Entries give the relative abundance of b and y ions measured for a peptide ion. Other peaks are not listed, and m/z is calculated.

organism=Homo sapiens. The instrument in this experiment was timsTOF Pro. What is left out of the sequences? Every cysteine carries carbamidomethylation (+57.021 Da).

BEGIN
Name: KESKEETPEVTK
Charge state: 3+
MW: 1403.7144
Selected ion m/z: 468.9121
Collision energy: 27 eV
1060.552,5 [y(9)];1058.500,20 [b(9)];932.457,19 [y(8)];929.457,11 [b(8)];832.405,14 [b(7)];
803.415,32 [y(7)];731.357,20 [b(6)];674.372,22 [y(6)];638.817,24 [y(11)^2+];629.812,30 [b(11)^2+];
602.314,11 [b(5)];579.288,37 [b(10)^2+];574.296,5 [y(10)^2+];573.324,100 [y(5)];530.780,28 [y(9)^2+];
529.754,24 [b(9)^2+];476.271,4 [y(4)];473.272,28 [b(4)];466.732,43 [y(8)^2+];416.706,40 [b(7)^2+];
366.182,23 [b(6)^2+];347.229,39 [y(3)];345.177,22 [b(3)];258.145,32 [b(2)];248.160,31 [y(2)]
END

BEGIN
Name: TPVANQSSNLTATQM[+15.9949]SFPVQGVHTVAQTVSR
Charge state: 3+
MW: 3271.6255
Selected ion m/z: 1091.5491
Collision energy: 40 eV
1488.236,57 [y(28)^2+];1478.807,50 [y(14)];1452.717,35 [y(27)^2+];1413.697,27 [b(14)];1395.696,13 [y(26)^2+];
1331.666,52 [y(25)^2+];1306.642,70 [b(25)^2+];1288.150,28 [y(24)^2+];1154.628,15 [y(11)];1131.071,35 [y(21)^2+];
1097.606,13 [y(10)];1080.547,97 [y(20)^2+];1045.028,66 [y(19)^2+];1012.506,13 [b(10)];994.505,12 [y(18)^2+];
861.479,33 [y(8)];856.958,90 [y(16)^2+];739.907,80 [y(14)^2+];698.347,73 [b(7)];691.381,60 [y(13)^2+];
661.363,79 [y(6)];641.847,26 [y(12)^2+];611.315,42 [b(6)];590.326,76 [y(5)];577.817,76 [y(11)^2+];
499.773,84 [y(9)^2+];483.256,58 [b(5)];462.267,73 [y(4)];369.213,95 [b(4)];361.219,66 [y(3)];
298.176,100 [b(3)];199.108,90 [b(2)]
END

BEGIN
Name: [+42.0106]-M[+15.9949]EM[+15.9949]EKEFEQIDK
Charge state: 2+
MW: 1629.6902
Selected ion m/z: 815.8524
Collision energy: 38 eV
1484.592,13 [b(11)];1256.481,31 [b(9)];1165.573,14 [y(9)];1128.422,49 [b(8)];1036.531,52 [y(8)];
999.380,48 [b(7)];908.436,52 [y(7)];852.311,71 [b(6)];779.393,54 [y(6)];632.325,39 [y(5)];
595.174,40 [b(4)];503.282,74 [y(4)];466.131,46 [b(3)];375.224,49 [y(3)];319.096,70 [b(2)];
262.140,100 [y(2)]
END

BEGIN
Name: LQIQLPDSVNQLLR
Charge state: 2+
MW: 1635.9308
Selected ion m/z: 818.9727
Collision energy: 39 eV
1395.795,8 [y(12)];1282.711,4 [y(11)];1236.658,4 [b(11)];1154.653,10 [y(10)];1108.600,4 [b(10)];
1041.569,100 [y(9)];994.557,2 [b(9)];944.516,8 [y(8)];829.489,17 [y(7)];808.456,9 [b(7)];
742.457,7 [y(6)];693.429,18 [b(6)];643.389,14 [y(5)];596.377,36 [b(5)];529.346,4 [y(4)];
483.293,56 [b(4)];401.287,20 [y(3)];355.234,45 [b(3)];288.203,15 [y(2)];242.150,49 [b(2)]
END